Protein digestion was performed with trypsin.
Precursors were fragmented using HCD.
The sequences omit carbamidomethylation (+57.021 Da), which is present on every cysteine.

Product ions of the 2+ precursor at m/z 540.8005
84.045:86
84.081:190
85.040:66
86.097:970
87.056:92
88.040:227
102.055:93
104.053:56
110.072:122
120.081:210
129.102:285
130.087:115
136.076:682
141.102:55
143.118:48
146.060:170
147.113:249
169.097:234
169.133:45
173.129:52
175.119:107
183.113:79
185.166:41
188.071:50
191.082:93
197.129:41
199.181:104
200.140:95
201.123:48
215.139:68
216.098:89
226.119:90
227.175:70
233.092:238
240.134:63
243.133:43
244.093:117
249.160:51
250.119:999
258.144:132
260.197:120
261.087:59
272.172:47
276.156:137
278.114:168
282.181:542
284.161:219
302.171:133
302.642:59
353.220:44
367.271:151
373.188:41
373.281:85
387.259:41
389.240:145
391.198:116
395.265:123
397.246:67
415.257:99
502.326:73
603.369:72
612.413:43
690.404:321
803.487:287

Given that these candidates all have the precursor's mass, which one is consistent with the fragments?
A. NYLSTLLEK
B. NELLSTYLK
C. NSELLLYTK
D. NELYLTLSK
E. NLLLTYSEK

The answer is A, NYLSTLLEK.

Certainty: very strong
Labelled peaks:
immonium E-H2O: 84.045
immonium K-NH3: 84.081
immonium L/I: 86.097
a1: 87.056
immonium E: 102.055
y1-H2O: 129.102
y1-NH3: 130.087
immonium Y: 136.076
y1: 147.113
int. LS-CO: 173.129
int. LS-H2O: 183.113
int. TL-H2O: 197.129
int. LL-CO: 199.181
int. LS: 201.123
int. TL: 215.139
int. LL: 227.175
int. LE: 243.133
a2: 250.119
y2-H2O: 258.144
b2-NH3: 261.087
y2: 276.156
b2: 278.114
int. LST-H2O: 284.161
int. LST: 302.171
b3-H2O: 373.188
y3: 389.240
b3: 391.198
int. LSTL: 415.257
y4: 502.326
y5: 603.369
y6: 690.404
y7: 803.487